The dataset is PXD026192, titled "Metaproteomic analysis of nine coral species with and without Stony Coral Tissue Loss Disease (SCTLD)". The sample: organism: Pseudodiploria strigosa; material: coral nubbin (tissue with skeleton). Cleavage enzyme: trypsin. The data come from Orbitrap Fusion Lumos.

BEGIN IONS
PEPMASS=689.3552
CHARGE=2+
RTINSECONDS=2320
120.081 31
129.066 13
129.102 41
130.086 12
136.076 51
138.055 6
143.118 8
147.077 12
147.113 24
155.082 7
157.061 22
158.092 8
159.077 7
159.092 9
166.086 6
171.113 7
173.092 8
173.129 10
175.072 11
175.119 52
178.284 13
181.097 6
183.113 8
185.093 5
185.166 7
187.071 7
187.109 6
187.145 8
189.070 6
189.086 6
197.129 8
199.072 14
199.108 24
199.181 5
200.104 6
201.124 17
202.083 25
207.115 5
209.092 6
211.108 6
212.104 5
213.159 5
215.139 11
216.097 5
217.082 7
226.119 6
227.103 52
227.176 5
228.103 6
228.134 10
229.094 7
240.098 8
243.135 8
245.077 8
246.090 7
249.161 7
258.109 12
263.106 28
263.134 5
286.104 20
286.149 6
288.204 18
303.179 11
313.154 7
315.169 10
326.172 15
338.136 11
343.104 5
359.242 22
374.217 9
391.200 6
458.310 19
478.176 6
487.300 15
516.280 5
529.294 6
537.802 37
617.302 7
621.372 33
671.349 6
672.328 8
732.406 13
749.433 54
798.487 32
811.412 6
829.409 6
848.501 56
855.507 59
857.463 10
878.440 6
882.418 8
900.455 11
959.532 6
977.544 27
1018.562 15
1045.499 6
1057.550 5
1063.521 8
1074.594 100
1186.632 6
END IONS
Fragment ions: 136.076 = immonium Y | 147.077 = a2 | 157.061 = b2-H2O | 158.092 = y1-NH3 | 175.072 = b2 | 175.119 = y1 | 286.104 = b3-H2O | 288.204 = y2 | 326.172 = int(PEV) | 359.242 = y3 | 391.200 = int(VQY) | 458.310 = y4 | 529.294 = y9-NH3 2+ | 537.802 = y9 2+ | 621.372 = y5 | 732.406 = y6-NH3 | 749.433 = y6 | 848.501 = y7 | 959.532 = y8-H2O | 977.544 = y8 | 1074.594 = y9
Candidate: SSEPEVQYVALR - almost certain, 99%
Molecular formula: C60H96N16O21
Monoisotopic mass: 1376.6936 Da
Cleavages seen: 10 of 11
Order taken from the database: none